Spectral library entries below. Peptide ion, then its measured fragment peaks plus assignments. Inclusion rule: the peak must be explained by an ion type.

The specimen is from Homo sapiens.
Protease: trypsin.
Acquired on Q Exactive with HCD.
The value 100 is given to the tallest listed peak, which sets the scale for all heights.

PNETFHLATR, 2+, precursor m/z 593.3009
[110.0707, 97%] immonium H
[120.0802, 15%] immonium F
[158.0916, 11%] y1-NH3
[175.1180, 53%] y1
[184.1071, 39%] a2
[195.0744, 13%] b2-NH3
[212.1018, 100%] b2
[216.0965, 9%] NE-CO internal
[223.1555, 17%] HL-CO internal
[226.0805, 9%] NE-H2O internal
[244.0925, 28%] NE internal
[251.1496, 27%] HL internal
[257.1389, 7%] FH-CO internal
[259.1380, 11%] y2-NH3
[276.1657, 18%] y2
[285.1325, 24%] FH internal
[299.1749, 19%] y5++
[313.1499, 6%] a3
[324.1185, 6%] b3-NH3
[327.1276, 15%] NET-H2O internal
[341.1429, 43%] b3
[345.1382, 9%] NET internal
[347.2021, 49%] y3
[372.7099, 6%] y6++
[386.1786, 17%] TFH internal
[398.2169, 8%] FHL internal
[424.1808, 9%] b4-H2O
[442.1905, 17%] b4
[460.2858, 64%] y4
[478.7482, 9%] y8-H2O++
[487.7541, 13%] y8++
[515.2241, 7%] ETFH internal
[536.2671, 9%] y9-NH3++
[544.7786, 34%] y9++
[580.3176, 11%] y5-NH3
[584.3004, 21%] prec-H2O++
[584.7933, 41%] prec-NH3++
[589.2642, 6%] b5
[597.3439, 87%] y5
[726.3144, 12%] b6
[744.4119, 69%] y6
[839.3962, 8%] b7
[845.4586, 67%] y7
[956.4929, 10%] y8-H2O
[974.5028, 66%] y8
[1071.5186, 8%] y9-NH3
[1088.5415, 64%] y9
Confidence in the match: very high, 99%

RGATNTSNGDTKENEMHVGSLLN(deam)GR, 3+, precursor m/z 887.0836
[110.0708, 52%] immonium H
[112.0868, 10%] immonium R-NH3
[157.1087, 6%] y1-H2O
[158.0922, 14%] y1-NH3
[175.1187, 26%] y1
[197.1035, 6%] b2-NH3
[209.1391, 11%] HV-CO internal
[232.1395, 100%] y2
[237.1353, 10%] HV internal
[269.1066, 6%] MH internal
[347.1660, 8%] y3
[500.2553, 5%] b5
[601.3030, 6%] b6
[657.8063, 5%] b13-H2O++
[658.3058, 7%] b13-H2O++ 13C
[666.8090, 6%] b13++
[717.3855, 55%] y7
[785.3478, 8%] b8-NH3
[802.3752, 7%] b8
[816.4594, 33%] y8
[843.4110, 13%] y15++
[881.0806, 9%] prec-H2O+++
[881.4118, 17%] prec-NH3+++
[922.3975, 14%] b17++
[953.5104, 27%] y9
[957.4093, 9%] b10-NH3
[958.4064, 10%] b10-NH3 13C
[971.9349, 7%] b18++
[974.4229, 39%] b10
[1058.4572, 6%] b11-NH3
[1075.4807, 9%] b11
[1084.5544, 14%] y10
[1214.5546, 19%] b23++
[1327.6418, 9%] y12
Confidence in the match: very high, 99%